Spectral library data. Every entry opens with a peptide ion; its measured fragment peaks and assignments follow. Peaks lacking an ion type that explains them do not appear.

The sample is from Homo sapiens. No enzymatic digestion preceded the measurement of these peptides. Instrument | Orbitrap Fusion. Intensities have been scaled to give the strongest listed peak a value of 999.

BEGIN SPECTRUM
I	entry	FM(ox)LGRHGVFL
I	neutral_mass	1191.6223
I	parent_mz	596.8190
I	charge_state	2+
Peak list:
Masse 86.0949, Int. 15 = L/I immonium
Masse 120.0805, Int. 63 = F immonium
Masse 279.1702, Int. 19 = y2+
Masse 295.1111, Int. 13 = b2+
Masse 751.3964, Int. 19 = b7-CH4SO+
Masse 785.4403, Int. 36 = y7+
Masse 815.3983, Int. 39 = b7+
Masse 850.4668, Int. 30 = b8-CH4SO+
Masse 886.4704, Int. 45 = a8+
Masse 898.5237, Int. 76 = y8+
Masse 914.4622, Int. 63 = b8+
Masse 1061.5339, Int. 33 = b9+
Masse 1192.6304, Int. 999 = parent+
END SPECTRUM
Posterior probability: 99%

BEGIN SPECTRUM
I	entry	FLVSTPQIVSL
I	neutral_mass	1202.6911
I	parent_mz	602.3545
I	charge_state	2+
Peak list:
Masse 86.0962, Int. 732 = L/I immonium
Masse 120.0807, Int. 295 = F immonium
Masse 132.1017, Int. 394 = y1+
Masse 219.1339, Int. 999 = y2+
Masse 233.1644, Int. 371 = a2+
Masse 261.1605, Int. 319 = b2+
Masse 318.2026, Int. 179 = y3+
Masse 339.2015, Int. 284 = internal PQI
Masse 360.2271, Int. 201 = b3+
Masse 656.3960, Int. 416 = y6+
Masse 773.4131, Int. 338 = b7+
Masse 886.5051, Int. 490 = b8+
Masse 967.5594, Int. 489 = b9-H2O+
Masse 985.5699, Int. 976 = b9+
END SPECTRUM
Posterior probability: 99%

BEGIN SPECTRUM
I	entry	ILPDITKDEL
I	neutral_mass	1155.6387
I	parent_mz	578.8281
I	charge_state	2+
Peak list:
Masse 84.0807, Int. 14 = K-NH3 immonium
Masse 86.0961, Int. 82 = L/I immonium
Masse 132.1018, Int. 13 = y1+
Masse 185.0922, Int. 19 = internal PD-CO
Masse 199.1803, Int. 82 = a2+
Masse 213.0870, Int. 55 = internal PD
Masse 227.1753, Int. 62 = b2+
Masse 230.1501, Int. 20 = internal TK
Masse 326.1719, Int. 18 = internal LPD
Masse 345.1776, Int. 14 = internal TKD
Masse 504.2664, Int. 20 = y4+
Masse 605.3160, Int. 44 = y5+
Masse 670.3411, Int. 14 = internal PDITKD
Masse 718.3997, Int. 30 = y6+
Masse 833.4275, Int. 47 = y7+
Masse 930.4780, Int. 999 = y8+
Masse 1025.5515, Int. 14 = b9+
Masse 1156.6477, Int. 393 = parent+
END SPECTRUM
Posterior probability: 99%